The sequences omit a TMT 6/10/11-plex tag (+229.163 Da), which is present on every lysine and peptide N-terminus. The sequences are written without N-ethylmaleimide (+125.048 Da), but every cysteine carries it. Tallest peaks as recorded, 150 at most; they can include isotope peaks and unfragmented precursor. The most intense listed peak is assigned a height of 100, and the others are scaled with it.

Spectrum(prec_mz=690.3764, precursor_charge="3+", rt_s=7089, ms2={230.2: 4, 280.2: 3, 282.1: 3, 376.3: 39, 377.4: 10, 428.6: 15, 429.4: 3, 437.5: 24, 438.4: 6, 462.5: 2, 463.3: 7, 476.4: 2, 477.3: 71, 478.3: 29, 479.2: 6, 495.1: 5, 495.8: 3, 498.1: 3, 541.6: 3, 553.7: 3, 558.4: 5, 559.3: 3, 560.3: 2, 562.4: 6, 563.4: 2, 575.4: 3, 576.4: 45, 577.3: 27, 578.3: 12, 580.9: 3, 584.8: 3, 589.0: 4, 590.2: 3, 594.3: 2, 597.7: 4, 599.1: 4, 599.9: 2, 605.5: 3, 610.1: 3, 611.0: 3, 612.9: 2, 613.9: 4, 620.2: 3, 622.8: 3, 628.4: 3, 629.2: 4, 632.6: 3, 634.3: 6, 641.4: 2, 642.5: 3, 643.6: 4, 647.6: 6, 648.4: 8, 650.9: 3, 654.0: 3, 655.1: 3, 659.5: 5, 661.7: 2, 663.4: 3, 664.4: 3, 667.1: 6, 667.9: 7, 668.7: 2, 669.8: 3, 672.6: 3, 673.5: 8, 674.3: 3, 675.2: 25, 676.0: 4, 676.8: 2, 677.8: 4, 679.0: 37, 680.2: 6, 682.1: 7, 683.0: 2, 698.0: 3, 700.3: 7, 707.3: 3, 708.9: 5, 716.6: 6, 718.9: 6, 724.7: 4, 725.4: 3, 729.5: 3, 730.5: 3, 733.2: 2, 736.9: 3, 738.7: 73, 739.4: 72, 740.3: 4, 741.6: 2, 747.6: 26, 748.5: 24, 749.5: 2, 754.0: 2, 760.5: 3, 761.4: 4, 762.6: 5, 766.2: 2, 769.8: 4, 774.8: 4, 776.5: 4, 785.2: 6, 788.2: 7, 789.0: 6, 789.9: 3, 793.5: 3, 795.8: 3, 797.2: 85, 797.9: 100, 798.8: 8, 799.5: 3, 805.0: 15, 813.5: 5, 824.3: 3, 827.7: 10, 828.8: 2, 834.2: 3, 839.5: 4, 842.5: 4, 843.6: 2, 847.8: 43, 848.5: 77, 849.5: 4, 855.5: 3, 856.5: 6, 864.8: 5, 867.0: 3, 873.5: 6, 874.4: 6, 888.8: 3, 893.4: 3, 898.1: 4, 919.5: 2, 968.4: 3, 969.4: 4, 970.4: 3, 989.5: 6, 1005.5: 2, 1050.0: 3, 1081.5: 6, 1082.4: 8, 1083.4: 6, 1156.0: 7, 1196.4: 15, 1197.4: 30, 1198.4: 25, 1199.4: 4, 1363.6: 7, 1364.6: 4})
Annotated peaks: 797.2 b11²⁺, 738.7 y10²⁺ or b10-H2O²⁺, 477.3 y2, 576.4 y3, 847.8 b12²⁺, 376.3 y1, 747.6 b10²⁺, 437.5 y6²⁺, 1196.4 b7, 428.6 y6-H2O²⁺ or y6-NH3²⁺, 377.4 y1 isotope, 1081.5 b6, 873.5 y6, 558.4 y3-H2O, 776.5 y5, 968.4 b5
Likeliest peptide: FESFCLDPSLVTK
P(correct): 99%
Other candidates: n/a
Chemical formula: C90[13C]8H151N17[15N]2O27S
Bond coverage: 7 of 12
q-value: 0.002
Neutral mass: 2068.107 Da

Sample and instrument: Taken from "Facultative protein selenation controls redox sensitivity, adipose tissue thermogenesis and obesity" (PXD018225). Sample from Mus musculus. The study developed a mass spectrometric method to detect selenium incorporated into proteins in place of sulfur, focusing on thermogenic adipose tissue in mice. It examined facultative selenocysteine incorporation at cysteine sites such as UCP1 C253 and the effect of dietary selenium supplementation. The enzyme used for digestion was trypsin. Instrument: LTQ Orbitrap Velos (fragmentation by CID). Fragment m/z values are accurate only to about 0.5.